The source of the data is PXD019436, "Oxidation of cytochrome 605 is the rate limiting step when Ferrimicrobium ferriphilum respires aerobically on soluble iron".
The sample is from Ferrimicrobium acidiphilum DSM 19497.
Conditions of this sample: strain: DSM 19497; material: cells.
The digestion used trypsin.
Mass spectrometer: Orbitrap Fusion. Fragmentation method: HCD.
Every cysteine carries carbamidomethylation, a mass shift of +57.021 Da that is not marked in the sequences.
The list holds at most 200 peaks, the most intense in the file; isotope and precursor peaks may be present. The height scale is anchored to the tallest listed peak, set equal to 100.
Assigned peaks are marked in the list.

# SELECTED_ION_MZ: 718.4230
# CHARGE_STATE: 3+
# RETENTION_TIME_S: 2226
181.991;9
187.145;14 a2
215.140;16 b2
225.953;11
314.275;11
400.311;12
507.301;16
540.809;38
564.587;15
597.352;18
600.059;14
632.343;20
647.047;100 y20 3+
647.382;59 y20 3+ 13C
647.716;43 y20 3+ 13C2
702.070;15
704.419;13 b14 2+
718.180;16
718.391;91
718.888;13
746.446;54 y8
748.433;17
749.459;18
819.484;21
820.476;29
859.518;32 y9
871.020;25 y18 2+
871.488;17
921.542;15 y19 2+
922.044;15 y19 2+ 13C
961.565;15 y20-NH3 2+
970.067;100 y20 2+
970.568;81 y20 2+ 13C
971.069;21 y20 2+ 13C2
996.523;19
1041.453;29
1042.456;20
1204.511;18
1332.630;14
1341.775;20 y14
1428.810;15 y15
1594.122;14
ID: ITPTAIKSPQSGLLTALVGSAK, probability 0.90
Modifications: none | Neutral mass: 2152.247 Da | Cleavage: one end was not made by the enzyme | Residues whose order the peaks leave open: I1-T2, A5-K7, P9-L13, T15-K22